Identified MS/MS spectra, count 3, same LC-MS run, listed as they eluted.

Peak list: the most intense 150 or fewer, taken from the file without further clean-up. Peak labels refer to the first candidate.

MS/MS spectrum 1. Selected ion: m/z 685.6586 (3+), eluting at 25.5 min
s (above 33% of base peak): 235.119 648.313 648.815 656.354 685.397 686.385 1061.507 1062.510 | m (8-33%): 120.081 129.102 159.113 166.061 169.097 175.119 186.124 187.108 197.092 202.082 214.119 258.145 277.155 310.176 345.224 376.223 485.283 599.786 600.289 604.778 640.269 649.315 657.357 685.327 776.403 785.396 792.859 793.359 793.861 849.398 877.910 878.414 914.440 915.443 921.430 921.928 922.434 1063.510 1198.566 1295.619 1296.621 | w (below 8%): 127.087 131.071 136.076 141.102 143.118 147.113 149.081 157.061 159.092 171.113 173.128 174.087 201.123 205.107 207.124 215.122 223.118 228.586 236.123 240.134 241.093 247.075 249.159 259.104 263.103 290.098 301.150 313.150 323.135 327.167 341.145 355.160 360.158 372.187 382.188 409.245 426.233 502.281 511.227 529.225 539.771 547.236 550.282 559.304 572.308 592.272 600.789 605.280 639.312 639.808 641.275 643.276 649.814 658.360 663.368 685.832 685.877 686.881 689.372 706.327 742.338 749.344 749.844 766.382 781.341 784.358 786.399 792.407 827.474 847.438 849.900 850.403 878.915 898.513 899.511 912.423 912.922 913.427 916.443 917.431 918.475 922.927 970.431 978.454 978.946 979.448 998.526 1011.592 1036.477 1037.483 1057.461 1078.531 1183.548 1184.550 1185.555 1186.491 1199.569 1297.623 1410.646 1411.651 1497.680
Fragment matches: 120.081 is imm. F, 143.118 is GL-CO internal, 171.113 is GL internal, 173.128 is LS-CO internal, 174.087 is NS-CO internal, 175.119 is y(1), 186.124 is a(2), 197.092 is b(2)-NH3, 201.123 is LS internal, 202.082 is NS internal, 207.124 is PH-CO internal, 214.119 is b(2), 215.122 is b(2) 13C, 235.119 is PH internal, 236.123 is PH internal 13C, 240.134 is SGL-H2O internal, 241.093 is NSG-H2O internal, 258.145 is SGL internal, 259.104 is NSG internal, 290.098 is SSD internal, 301.150 is b(3), 341.145 is b(4)-NH3, 372.187 is NSGL internal, 382.188 is PHF internal, 502.281 is y(4), 511.227 is PHFE internal, 559.304 is y(5), 599.786 is y(10)++, 600.289 is y(10)++ 13C, 600.789 is y(10)++ 13C2, 639.312 is y(11)-H2O++, 639.808 is y(11)-H2O++ 13C, 640.269 is PHFEE internal, 641.275 is PHFEE internal 13C, 648.313 is y(11)++, 648.815 is y(11)++ 13C, 649.315 is y(11)++ 13C2, 649.814 is y(11)++ 13C3, 656.354 is y(6), 657.357 is y(6) 13C, 658.360 is y(6) 13C2, 742.338 is b(8)-H2O, 749.344 is y(13)++, 749.844 is y(13)++ 13C, 785.396 is y(7), 786.399 is y(7) 13C, 792.859 is y(14)++, 793.359 is y(14)++ 13C, 793.861 is y(14)++ 13C2, 849.398 is y(15)++, 849.900 is y(15)++ 13C, 850.403 is y(15)++ 13C2, 877.910 is y(16)++, 878.414 is y(16)++ 13C, 878.915 is y(16)++ 13C2, 912.423 is y(17)-H2O++, 912.922 is y(17)-NH3++, 913.427 is y(17)-NH3++ 13C, 914.440 is y(8), 915.443 is y(8) 13C, 916.443 is y(8) 13C2, 921.430 is y(17)++, 921.928 is y(17)++ 13C, 922.434 is y(17)++ 13C2, 922.927 is y(17)++ 13C3, 978.454 is y(18)++, 1061.507 is y(9), 1062.510 is y(9) 13C, 1063.510 is y(9) 13C2, 1198.566 is y(10), 1199.569 is y(10) 13C, 1295.619 is y(11), 1296.621 is y(11) 13C, 1297.623 is y(11) 13C2, 1410.646 is y(12), 1411.651 is y(12) 13C, 1497.680 is y(13)
Peptide call: VNSGLSSDPHFEEPGPMVR
Chance of being right: 0.99
Not ruled out: none found
Cleavages seen: 16 of 18
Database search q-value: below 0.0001
From protein: Protein PRRC2A (PRRC2A, P48634)

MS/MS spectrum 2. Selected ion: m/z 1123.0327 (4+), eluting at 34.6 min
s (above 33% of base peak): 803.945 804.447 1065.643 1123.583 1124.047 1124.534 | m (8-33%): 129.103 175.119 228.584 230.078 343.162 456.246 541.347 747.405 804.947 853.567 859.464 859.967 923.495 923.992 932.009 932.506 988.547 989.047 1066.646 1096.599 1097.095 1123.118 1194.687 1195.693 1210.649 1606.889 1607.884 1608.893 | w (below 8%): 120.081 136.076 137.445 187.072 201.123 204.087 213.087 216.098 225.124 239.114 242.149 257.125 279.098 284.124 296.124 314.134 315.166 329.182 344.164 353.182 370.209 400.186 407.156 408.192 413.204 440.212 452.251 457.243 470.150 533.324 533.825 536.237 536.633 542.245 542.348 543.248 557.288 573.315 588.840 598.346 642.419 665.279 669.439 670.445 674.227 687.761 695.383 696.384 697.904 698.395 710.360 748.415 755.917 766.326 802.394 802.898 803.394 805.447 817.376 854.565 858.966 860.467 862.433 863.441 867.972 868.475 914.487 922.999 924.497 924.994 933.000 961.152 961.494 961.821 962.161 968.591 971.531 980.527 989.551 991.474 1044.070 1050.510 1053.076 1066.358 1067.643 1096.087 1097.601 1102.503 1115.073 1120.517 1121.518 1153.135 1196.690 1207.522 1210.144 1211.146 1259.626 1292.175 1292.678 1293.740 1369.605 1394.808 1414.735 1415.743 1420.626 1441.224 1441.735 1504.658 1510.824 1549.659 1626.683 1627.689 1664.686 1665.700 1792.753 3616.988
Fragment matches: 136.076 is imm. Y, 175.119 is y(1), 187.072 is EG internal, 201.123 is LS internal, 213.087 is PD internal, 216.098 is SQ internal, 230.078 is b(2), 242.149 is QL internal, 257.125 is QQ internal, 279.098 is YD internal, 284.124 is PDA internal, 296.124 is PDT-H2O internal, 314.134 is PDT internal, 315.166 is a(3), 329.182 is LSQ internal, 343.162 is b(3), 344.164 is b(3) 13C, 370.209 is QLQ internal, 407.156 is QDY internal, 413.204 is PDTV internal, 456.246 is b(4), 457.243 is SQLQ internal, 533.324 is y(10)++, 533.825 is y(10)++ 13C, 536.237 is KYDE internal, 541.347 is y(5), 542.245 is PDTVE internal, 542.348 is y(5) 13C, 543.248 is PDTVE internal 13C, 588.840 is y(11)-H2O++, 669.439 is y(6), 670.445 is y(6) 13C, 697.904 is y(13)++, 747.405 is b(6), 748.415 is b(6) 13C, 766.326 is b(14)-H2O++, 803.945 is y(15)++, 804.447 is y(15)++ 13C, 804.947 is y(15)++ 13C2, 805.447 is y(15)++ 13C3, 853.567 is y(8), 854.565 is y(8) 13C, 858.966 is y(16)-H2O++, 859.464 is y(16)-NH3++, 859.967 is y(16)-NH3++ 13C, 860.467 is y(16)-NH3++ 13C2, 862.433 is b(7), 863.441 is b(7) 13C, 867.972 is y(16)++, 868.475 is y(16)++ 13C, 922.999 is y(17)-H2O++, 923.495 is y(17)-NH3++, 923.992 is y(17)-NH3++ 13C, 924.497 is y(17)-NH3++ 13C2, 924.994 is y(17)-NH3++ 13C3, 932.009 is y(17)++, 932.506 is y(17)++ 13C, 933.000 is y(17)++ 13C2, 968.591 is y(9), 988.547 is y(18)++, 989.047 is y(18)++ 13C, 989.551 is y(18)++ 13C2, 991.474 is b(8), 1044.070 is y(19)-NH3++, 1065.643 is y(10), 1066.646 is y(10) 13C, 1067.643 is y(10) 13C2, 1096.087 is y(20)++, 1102.503 is b(9)-H2O, 1120.517 is b(9), 1121.518 is b(9) 13C, 1194.687 is y(11), 1195.693 is y(11) 13C, 1196.690 is y(11) 13C2, 1210.144 is y(22)++, 1210.649 is y(22)++ 13C, 1211.146 is y(22)++ 13C2, 1394.808 is y(13), 1420.626 is b(13), 1549.659 is b(14), 1606.889 is y(15), 1607.884 is y(15) 13C, 1608.893 is y(15) 13C2, 1664.686 is b(15), 1665.700 is b(15) 13C, 1792.753 is b(16)
Peptide call: DNILKYDEEGGGEEDQDYDLSQLQQPDTVEPDAIKPVGIR
Chance of being right: 0.99
Not ruled out: none found
Cleavages seen: 25 of 39
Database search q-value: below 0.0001
From protein: Cadherin-2 (CDH2, P19022)

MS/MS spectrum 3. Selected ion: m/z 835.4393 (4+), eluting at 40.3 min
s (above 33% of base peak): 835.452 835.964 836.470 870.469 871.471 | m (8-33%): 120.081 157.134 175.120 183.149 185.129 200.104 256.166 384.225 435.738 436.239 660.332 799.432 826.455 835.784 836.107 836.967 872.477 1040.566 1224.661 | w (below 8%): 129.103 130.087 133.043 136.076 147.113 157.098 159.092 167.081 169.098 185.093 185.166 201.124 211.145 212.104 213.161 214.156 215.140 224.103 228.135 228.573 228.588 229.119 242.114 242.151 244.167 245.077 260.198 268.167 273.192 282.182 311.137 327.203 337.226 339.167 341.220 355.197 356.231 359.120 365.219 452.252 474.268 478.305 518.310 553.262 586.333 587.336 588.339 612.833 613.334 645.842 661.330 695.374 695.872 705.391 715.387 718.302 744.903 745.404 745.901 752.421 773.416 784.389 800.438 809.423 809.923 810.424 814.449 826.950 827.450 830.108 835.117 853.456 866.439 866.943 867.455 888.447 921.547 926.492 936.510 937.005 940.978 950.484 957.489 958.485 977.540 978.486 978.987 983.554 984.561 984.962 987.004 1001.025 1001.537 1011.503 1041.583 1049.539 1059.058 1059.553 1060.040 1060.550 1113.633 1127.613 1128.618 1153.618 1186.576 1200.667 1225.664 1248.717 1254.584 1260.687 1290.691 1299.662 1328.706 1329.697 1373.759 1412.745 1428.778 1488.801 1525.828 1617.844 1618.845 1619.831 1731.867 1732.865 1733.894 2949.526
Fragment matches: 120.081 is imm. F, 157.098 is PS-CO internal, 157.134 is a(2), 167.081 is PS-H2O internal, 175.120 is y(1), 183.149 is PI-CO internal, 185.093 is PS internal, 185.129 is b(2), 200.104 is AQ internal, 201.124 is ID-CO internal, 211.145 is PI internal, 212.104 is NP internal, 224.103 is PSG-H2O internal, 228.135 is LN internal, 229.119 is ID internal, 242.114 is PSG internal, 245.077 is DE internal, 256.166 is b(3), 268.167 is GPI internal, 355.197 is PSGL internal, 356.231 is a(4), 359.120 is DEN internal, 365.219 is PGPI internal, 384.225 is b(4), 435.738 is y(8)++, 436.239 is y(8)++ 13C, 452.252 is PSGLP internal, 474.268 is y(4), 478.305 is PGPIL internal, 612.833 is y(12)++, 613.334 is y(12)++ 13C, 660.332 is y(6), 661.330 is y(6) 13C, 773.416 is y(7), 870.469 is y(8), 871.471 is y(8) 13C, 872.477 is y(8) 13C2, 936.510 is b(18)++, 937.005 is b(18)++ 13C, 983.554 is y(9), 984.561 is y(9) 13C, 1001.025 is b(19)++, 1049.539 is b(20)-NH3++, 1127.613 is y(11), 1128.618 is y(11) 13C, 1224.661 is y(12), 1225.664 is y(12) 13C
Peptide call: AIAQPGPILPSHLNSFIDENPSGLPIGEALDR
Chance of being right: 0.90
Not ruled out: none found
Cleavages seen: 13 of 31
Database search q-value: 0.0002
From protein: Probable helicase with zinc finger domain (HELZ, P42694)

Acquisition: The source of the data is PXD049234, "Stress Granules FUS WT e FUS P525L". Taxon: Homo sapiens. The study characterises the protein content of stress granules in a neural human cell model carrying wild-type FUS or the ALS-linked FUS P525L mutant. Stress granules induced by arsenite were immunoprecipitated through GFP-tagged G3BP1, with beads-only controls, in triplicate. Recorded for this sample: material: stress granule immunoprecipitate; genotype: FUS P525L; treatment: anti-GFP pull-down (GFP-G3BP1); stress: sodium arsenite 0.5 mM. Enzyme used for proteolysis: trypsin. Instrument = Orbitrap Exploris 480; fragmentation = HCD.